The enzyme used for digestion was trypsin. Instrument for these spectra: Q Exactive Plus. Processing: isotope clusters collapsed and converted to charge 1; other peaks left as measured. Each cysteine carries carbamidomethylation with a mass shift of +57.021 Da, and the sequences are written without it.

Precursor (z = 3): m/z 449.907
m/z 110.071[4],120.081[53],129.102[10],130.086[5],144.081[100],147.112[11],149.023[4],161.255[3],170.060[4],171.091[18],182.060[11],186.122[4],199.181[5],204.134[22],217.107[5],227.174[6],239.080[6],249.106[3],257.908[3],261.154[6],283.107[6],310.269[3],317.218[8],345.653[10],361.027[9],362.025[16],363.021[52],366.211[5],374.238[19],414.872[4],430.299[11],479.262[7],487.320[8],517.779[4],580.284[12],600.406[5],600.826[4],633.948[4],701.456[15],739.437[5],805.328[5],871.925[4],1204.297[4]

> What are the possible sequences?
FGDHNFSILIGK (99%)

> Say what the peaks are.
imm H (110.071) | imm F (120.081) | y1-H2O (129.102) | y1-NH3 (130.086) | y1 (147.112) | y2-H2O (186.122) | y2 (204.134) | y3 (317.218) | y4 (430.299) | y11^2 (600.826) | b7 (805.328)

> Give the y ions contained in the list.
y1, y2, y3, y4 and y11.

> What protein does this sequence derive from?
TonB-linked outer membrane protein, SusC/RagA family (SAMN05444388_101374, A0A1M5GE35), residues 527 to 538.

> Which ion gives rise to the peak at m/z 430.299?
The peak at m/z 430.299 comes from y4, that is, the last 4 residues (LIGK), charge 1+.

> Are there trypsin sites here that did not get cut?
Zero missed sites.